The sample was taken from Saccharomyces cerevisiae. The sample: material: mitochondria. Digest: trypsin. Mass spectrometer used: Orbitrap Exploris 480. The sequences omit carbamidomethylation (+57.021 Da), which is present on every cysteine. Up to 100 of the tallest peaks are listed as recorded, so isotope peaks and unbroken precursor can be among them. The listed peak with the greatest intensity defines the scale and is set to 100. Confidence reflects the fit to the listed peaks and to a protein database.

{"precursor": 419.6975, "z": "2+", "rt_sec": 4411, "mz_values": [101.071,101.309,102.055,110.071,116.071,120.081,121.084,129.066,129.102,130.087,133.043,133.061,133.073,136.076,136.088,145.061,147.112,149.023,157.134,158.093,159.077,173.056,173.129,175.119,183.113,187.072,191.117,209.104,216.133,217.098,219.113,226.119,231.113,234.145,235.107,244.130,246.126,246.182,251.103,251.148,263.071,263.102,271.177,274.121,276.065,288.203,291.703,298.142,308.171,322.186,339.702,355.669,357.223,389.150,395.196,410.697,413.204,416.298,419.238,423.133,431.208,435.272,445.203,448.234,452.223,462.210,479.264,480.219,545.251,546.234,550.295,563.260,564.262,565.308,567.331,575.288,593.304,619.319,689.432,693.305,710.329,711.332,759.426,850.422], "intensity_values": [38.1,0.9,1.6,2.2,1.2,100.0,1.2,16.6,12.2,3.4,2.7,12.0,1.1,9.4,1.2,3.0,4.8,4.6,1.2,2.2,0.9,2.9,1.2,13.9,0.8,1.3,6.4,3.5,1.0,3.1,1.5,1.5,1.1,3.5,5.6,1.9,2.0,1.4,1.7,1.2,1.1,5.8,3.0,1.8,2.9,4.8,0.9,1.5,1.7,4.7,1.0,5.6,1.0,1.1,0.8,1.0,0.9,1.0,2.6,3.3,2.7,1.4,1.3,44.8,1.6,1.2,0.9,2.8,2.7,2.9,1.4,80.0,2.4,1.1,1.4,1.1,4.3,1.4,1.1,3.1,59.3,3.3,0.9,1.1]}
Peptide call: GAFDCLR, probability 99%
Chemical formula: C35H55N11O11S; Error: +0.1 ppm; Intensity explained: 77%; Bond coverage: 5 of 6; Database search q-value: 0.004; Protein match: ADP,ATP carrier protein 2 (PET9, P18239); Residues: 267-273; Protein's organism: Saccharomyces cerevisiae; Residues whose order the peaks leave open: G1-A2
Assigned peaks: 101.071 (a(2)), 120.081 (immonium F), 121.084 (immonium F isotope), 129.066 (b(2)), 133.043 (immonium C(cam)), 158.093 (y(1)-NH3), 175.119 (y(1)), 191.117 (int(AF-CO)), 219.113 (int(AF)), 235.107 (int(FD-CO)), 246.126 (int(CL-CO)), 263.102 (int(FD)), 271.177 (y(2)-NH3), 274.121 (int(CL)), 276.065 (int(DC)), 288.203 (y(2)), 355.669 (y(5)++), 389.150 (int(DCL)), 423.133 (int(FDC)), 431.208 (y(3)-NH3), 448.234 (y(3)), 545.251 (y(4)-H2O), 546.234 (y(4)-NH3), 563.260 (y(4)), 564.262 (y(4) isotope), 693.305 (y(5)-NH3), 710.329 (y(5)), 711.332 (y(5) isotope)